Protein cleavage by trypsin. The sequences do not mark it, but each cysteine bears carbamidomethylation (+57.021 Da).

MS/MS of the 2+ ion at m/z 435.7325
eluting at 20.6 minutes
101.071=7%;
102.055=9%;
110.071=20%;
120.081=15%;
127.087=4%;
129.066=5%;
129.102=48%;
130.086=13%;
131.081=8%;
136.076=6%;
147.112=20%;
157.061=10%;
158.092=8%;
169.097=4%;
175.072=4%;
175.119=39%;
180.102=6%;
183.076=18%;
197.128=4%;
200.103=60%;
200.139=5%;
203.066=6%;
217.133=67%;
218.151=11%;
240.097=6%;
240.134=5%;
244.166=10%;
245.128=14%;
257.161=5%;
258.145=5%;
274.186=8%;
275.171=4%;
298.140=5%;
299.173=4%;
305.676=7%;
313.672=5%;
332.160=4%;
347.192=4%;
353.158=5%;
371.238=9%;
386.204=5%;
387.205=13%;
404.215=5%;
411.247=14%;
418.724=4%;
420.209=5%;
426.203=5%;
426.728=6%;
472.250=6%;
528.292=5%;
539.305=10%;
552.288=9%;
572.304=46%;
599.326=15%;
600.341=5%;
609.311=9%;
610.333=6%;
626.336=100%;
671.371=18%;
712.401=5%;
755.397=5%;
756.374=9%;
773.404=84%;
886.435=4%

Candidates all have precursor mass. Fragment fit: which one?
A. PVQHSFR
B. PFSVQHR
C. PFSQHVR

Option C: PFSQHVR. Series b and y, matched ions: 4 for A, 8 for B and 10 for C.

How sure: 0.99
Peak identities:
Imm-Q: 101.071
Imm-H: 110.071
Imm-F: 120.081
y1-NH3: 158.092
y1: 175.119
a2: 217.133
b2: 245.128
y2-NH3: 257.161
y2: 274.186
y5^2: 313.672
b3: 332.160
int. SQH: 353.158
y6^2: 387.205
y3: 411.247
precursor-H2O^2: 426.728
y4: 539.305
y5-NH3: 609.311
y5: 626.336
y6-H2O: 755.397
y6-NH3: 756.374
y6: 773.404